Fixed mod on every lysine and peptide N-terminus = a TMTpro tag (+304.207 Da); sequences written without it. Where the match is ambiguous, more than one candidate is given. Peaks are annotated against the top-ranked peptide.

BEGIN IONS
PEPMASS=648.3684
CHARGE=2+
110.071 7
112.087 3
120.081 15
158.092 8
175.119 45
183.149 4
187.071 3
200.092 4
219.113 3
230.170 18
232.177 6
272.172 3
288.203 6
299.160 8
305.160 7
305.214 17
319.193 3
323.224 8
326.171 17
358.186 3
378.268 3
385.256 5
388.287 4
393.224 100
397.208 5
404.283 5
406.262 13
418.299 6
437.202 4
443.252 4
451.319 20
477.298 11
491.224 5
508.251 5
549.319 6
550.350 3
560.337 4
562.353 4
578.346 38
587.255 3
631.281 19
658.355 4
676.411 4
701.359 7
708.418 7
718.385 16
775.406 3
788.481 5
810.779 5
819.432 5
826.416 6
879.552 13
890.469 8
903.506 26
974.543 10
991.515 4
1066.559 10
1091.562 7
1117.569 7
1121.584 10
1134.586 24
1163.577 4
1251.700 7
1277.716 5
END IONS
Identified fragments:
112.087: R-17 immonium
120.081: F immonium
158.092: y(1)-17
175.119: y(1)
187.071: int(DA)
219.113: int(AF)
305.160: y(2)-17
305.214: whole tag
326.171: int(PLD)
378.268: a(1)
393.224: y(3)
397.208: int(PLDA)
406.262: b(1)
477.298: b(2)
491.224: y(4)-17
508.251: y(4)
550.350: a(3)
560.337: b(3)-18
578.346: b(3)
701.359: y(6)-17
718.385: y(6)
788.481: b(5)
819.432: y(7)
890.469: y(8)
903.506: b(6)
974.543: b(7)
Rank 1: TATPLDAFR
Match confidence: high, 99%
Other candidates: none in contention
Calculated monoisotopic mass: 1294.7206 Da; Explained intensity: 59%; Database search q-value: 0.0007; Observed mass: 1294.722 Da; Order not shown by the fragments: P4-L5

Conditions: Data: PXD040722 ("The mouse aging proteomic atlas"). Taxonomy: Mus musculus. Digestion was done with trypsin. The instrument used was Orbitrap Fusion Lumos.